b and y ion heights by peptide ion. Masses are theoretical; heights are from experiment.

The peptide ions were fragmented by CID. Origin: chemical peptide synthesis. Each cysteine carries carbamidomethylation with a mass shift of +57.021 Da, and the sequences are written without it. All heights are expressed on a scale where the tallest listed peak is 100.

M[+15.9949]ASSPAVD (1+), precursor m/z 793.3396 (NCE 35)
* 233.1132; 1 <y2>
* 393.1439; 5 <b4>
* 401.2031; 65 <y4>
* 488.2351; 15 <y5>
* 490.1966; 2 <b5>
* 561.2337; 15 <b6>
* 575.2672; 9 <y6>
* 660.3021; 100 <b7>

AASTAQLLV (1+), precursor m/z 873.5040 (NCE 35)
* 402.1983; 2 <b5>
* 472.3130; 4 <y4>
* 530.2569; 7 <b6>
* 643.3409; 47 <b7>
* 644.3978; 3 <y6>
* 731.4298; 3 <y7>
* 756.4250; 100 <b8>

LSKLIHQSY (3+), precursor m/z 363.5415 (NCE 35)
* 165.1128; 13 <b3(2+)>
* 182.0812; 35 <y1>
* 201.1234; 5 <b2>
* 269.1132; 4 <y2>
* 346.7263; 6 <b6(2+)>
* 397.1718; 10 <y3>
* 410.7556; 8 <b7(2+)>
* 442.3024; 3 <b4>
* 444.7505; 17 <y7(2+)>
* 454.2716; 97 <b8(2+)>
* 488.2665; 100 <y8(2+)>
* 534.2307; 3 <y4>

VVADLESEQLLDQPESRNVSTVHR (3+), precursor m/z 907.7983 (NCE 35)
* 385.2082; 3 <b4>
* 411.2463; 1 <y3>
* 484.7729; 1 <y8(2+)>
* 498.2922; 4 <b5>
* 512.2939; 1 <y4>
* 528.2889; 10 <y9(2+)>
* 599.3260; 8 <y5>
* 627.3348; 5 <b6>
* 641.3365; 47 <y11(2+)>
* 698.3944; 2 <y6>
* 705.3658; 61 <y12(2+)>
* 714.3668; 3 <b7>
* 762.8793; 43 <y13(2+)>
* 812.4373; 5 <y7>
* 819.4213; 36 <y14(2+)>
* 843.4094; 7 <b8>
* 875.9634; 35 <y15(2+)>
* 939.9927; 27 <y16(2+)>
* 968.5385; 1 <y8>
* 971.4680; 5 <b9>
* 1004.5140; 21 <y17(2+)>
* 1012.5002; 3 <b18(2+)>
* 1048.0300; 79 <y18(2+)>
* 1055.5704; 1 <y9>
* 1062.0344; 5 <b19(2+)>
* 1084.5521; 8 <b10>
* 1112.5513; 72 <y19(2+)>
* 1169.0933; 30 <y20(2+)>
* 1197.6361; 9 <b11>
* 1226.6068; 34 <y21(2+)>
* 1262.1254; 100 <y22(2+)>
* 1274.1379; 4 <b23(2+)>
* 1311.6595; 1 <y23(2+)>
* 1312.6631; 8 <b12>
* 1409.7244; 2 <y12>
* 1440.7217; 4 <b13>

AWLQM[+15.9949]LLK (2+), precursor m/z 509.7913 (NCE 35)
* 147.1128; 4 <y1>
* 258.1237; 55 <b2>
* 260.1969; 7 <y2>
* 371.2078; 11 <b3>
* 373.2809; 4 <y3>
* 381.2331; 8 <y6(2+)>
* 474.2728; 15 <y7(2+)>
* 499.2664; 4 <b4>
* 520.3163; 9 <y4>
* 646.3018; 4 <b5>
* 648.3749; 39 <y5>
* 759.3858; 7 <b6>
* 761.4590; 100 <y6>
* 872.4698; 23 <b7>

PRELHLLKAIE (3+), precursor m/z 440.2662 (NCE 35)
* 148.0604; 22 <y1>
* 248.6475; 3 <b4(2+)>
* 254.1611; 7 <b2>
* 261.1445; 8 <y2>
* 317.1770; 100 <b5(2+)>
* 332.1816; 3 <y3>
* 343.7260; 10 <y6(2+)>
* 373.7190; 60 <b6(2+)>
* 383.2037; 48 <b3>
* 412.2554; 32 <y7(2+)>
* 430.2610; 20 <b7(2+)>
* 460.2766; 20 <y4>
* 468.7975; 50 <y8(2+)>
* 494.3085; 32 <b8(2+)>
* 496.2878; 27 <b4>
* 529.8271; 67 <b9(2+)>
* 533.3188; 5 <y9(2+)>
* 573.3607; 82 <y5>
* 586.3691; 82 <b10(2+)>
* 611.3693; 2 <y10(2+)>
* 633.3467; 48 <b5>
* 686.4447; 57 <y6>
* 746.4308; 10 <b6>
* 859.5148; 13 <b7>

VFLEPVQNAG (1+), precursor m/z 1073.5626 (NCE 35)
* 389.1779; 3 <y4>
* 489.2708; 4 <b4>
* 585.2991; 99 <y6>
* 586.3235; 6 <b5>
* 685.3920; 15 <b6>
* 714.3417; 15 <y7>
* 813.4505; 28 <b7>
* 827.4258; 16 <y8>
* 927.4935; 31 <b8>
* 974.4942; 2 <y9>
* 998.5306; 100 <b9>

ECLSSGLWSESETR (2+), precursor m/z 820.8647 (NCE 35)
* 276.1666; 8 <y2>
* 290.0805; 3 <b2>
* 403.1646; 8 <b3>
* 405.2092; 16 <y3>
* 490.1966; 5 <b4>
* 492.2412; 26 <y4>
* 576.2700; 8 <y10(2+)>
* 577.2286; 5 <b5>
* 619.7860; 3 <y11(2+)>
* 621.2839; 29 <y5>
* 676.3281; 18 <y12(2+)>
* 708.3159; 97 <y6>
* 747.3342; 29 <b7>
* 756.3434; 58 <y13(2+)>
* 894.3952; 100 <y7>
* 933.4135; 16 <b8>
* 1007.4792; 18 <y8>
* 1020.4455; 5 <b9>
* 1064.5007; 58 <y9>
* 1149.4882; 11 <b10>
* 1151.5327; 42 <y10>
* 1238.5648; 29 <y11>
* 1351.6488; 16 <y12>
* 1466.6104; 5 <b13>

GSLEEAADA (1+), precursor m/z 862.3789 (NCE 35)
* 387.1874; 2 <b4>
* 476.1987; 4 <y5>
* 516.2300; 10 <b5>
* 587.2672; 23 <b6>
* 605.2413; 3 <y6>
* 658.3043; 74 <b7>
* 718.3254; 2 <y7>
* 773.3312; 100 <b8>

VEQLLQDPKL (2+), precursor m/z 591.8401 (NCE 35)
* 229.1183; 11 <b2>
* 260.1969; 4 <y2>
* 357.1768; 100 <b3>
* 470.2609; 21 <b4>
* 472.2766; 42 <y4>
* 477.7846; 35 <y8(2+)>
* 526.2928; 6 <b9(2+)>
* 542.3058; 13 <y9(2+)>
* 583.3450; 49 <b5>
* 600.3351; 24 <y5>
* 711.4036; 37 <b6>
* 713.4192; 40 <y6>
* 826.4305; 86 <b7>
* 923.4833; 2 <b8>
* 954.5618; 35 <y8>
* 1051.5782; 1 <b9>

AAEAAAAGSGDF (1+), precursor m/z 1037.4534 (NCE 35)
* 343.1612; 3 <b4>
* 414.1983; 5 <b5>
* 425.1667; 1 <y4>
* 482.1881; 5 <y5>
* 485.2354; 32 <b6>
* 553.2253; 39 <y6>
* 556.2725; 62 <b7>
* 613.2940; 31 <b8>
* 624.2624; 40 <y7>
* 695.2995; 26 <y8>
* 700.3260; 43 <b9>
* 757.3475; 13 <b10>
* 766.3366; 17 <y9>
* 872.3745; 100 <b11>
* 895.3792; 15 <y10>
* 966.4163; 1 <y11>

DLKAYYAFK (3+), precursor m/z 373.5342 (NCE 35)
* 147.1128; 9 <y1>
* 183.1128; 11 <y3(2+)>
* 229.1183; 15 <b2>
* 264.6445; 37 <y4(2+)>
* 294.1812; 24 <y2>
* 296.1605; 9 <b5(2+)>
* 346.1761; 10 <y5(2+)>
* 357.2133; 5 <b3>
* 365.2183; 100 <y3>
* 377.6921; 2 <b6(2+)>
* 381.6947; 2 <y6(2+)>
* 413.2107; 14 <b7(2+)>
* 428.2504; 7 <b4>
* 445.7422; 86 <y7(2+)>
* 486.7449; 7 <b8(2+)>
* 502.2842; 9 <y8(2+)>
* 528.2817; 34 <y4>
* 591.3137; 43 <b5>
* 754.3770; 8 <b6>
* 762.3821; 1 <y6>